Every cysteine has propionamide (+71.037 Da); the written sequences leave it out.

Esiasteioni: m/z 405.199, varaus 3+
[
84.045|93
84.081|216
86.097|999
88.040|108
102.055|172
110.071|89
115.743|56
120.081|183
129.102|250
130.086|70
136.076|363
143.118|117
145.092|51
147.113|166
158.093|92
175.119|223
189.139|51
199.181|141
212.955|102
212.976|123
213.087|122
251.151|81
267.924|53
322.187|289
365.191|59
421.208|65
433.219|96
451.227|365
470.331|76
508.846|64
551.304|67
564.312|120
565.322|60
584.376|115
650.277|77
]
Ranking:
- SSSYPQELFR [fairly high, 85%]
- anything else [very low, 15%]
Mods: none
Elemental formula: C54H80N14O18
Monoisotopic mass: 1212.5775 Da
Intensity explained: 49%
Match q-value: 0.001
Protein's organism: Bos taurus
Residues the ladder does not order: S1-Q6, E7-L8
Labelled peaks: immonium E-H2O 84.045 | immonium L/I 86.097 | immonium E 102.055 | immonium F 120.081 | immonium Y 136.076 | y1-NH3+ 158.093 | y1+ 175.119 | y2+ 322.187 | y4+ 564.312 | b6+ 650.277

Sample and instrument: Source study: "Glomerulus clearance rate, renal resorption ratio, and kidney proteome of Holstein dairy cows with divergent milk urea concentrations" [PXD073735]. Taxon: Bos taurus. Experimental condition: strain: German Holstein; material: kidney cortex and medulla; medium: total mixed ration, 15% crude protein. For digestion, trypsin was used. Instrument = Q Exactive HF.